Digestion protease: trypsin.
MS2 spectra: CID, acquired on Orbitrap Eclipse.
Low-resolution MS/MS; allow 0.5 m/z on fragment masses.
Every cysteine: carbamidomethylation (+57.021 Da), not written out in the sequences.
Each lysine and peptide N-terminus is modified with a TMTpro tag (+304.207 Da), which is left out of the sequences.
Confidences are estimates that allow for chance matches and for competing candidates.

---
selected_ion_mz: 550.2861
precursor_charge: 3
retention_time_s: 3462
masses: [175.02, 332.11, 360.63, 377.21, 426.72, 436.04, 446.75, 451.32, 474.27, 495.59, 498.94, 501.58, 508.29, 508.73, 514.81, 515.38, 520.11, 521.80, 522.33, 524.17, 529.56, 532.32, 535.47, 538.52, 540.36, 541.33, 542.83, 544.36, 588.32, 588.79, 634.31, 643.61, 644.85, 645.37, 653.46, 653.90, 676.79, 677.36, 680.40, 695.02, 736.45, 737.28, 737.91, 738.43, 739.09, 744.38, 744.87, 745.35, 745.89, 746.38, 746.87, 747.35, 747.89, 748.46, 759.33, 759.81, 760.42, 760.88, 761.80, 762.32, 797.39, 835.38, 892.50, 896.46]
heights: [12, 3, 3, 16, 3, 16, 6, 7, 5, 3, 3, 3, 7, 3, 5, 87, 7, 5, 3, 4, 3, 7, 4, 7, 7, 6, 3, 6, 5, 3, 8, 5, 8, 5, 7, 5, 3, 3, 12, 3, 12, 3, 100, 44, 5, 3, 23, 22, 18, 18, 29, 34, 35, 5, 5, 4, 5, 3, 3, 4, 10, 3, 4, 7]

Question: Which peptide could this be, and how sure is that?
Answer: RYEVYCLADR, probability 99%

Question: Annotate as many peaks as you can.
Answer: y1 = 175.02; y4 = 474.27; y5 = 634.31; y6 = 797.39; y7 = 896.46; b3²⁺ = 377.21; b6²⁺ = 588.32; b8²⁺ = 680.40; b9²⁺ = 737.91; b3-NH3 = 736.45; b3-NH3 iso1 = 737.28

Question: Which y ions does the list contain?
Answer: y1, y4, y5, y6 and y7.

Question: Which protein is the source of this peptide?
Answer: non-specific serine/threonine protein kinase (KY5_2389c, A0A291Q7F2), residues 4 to 13.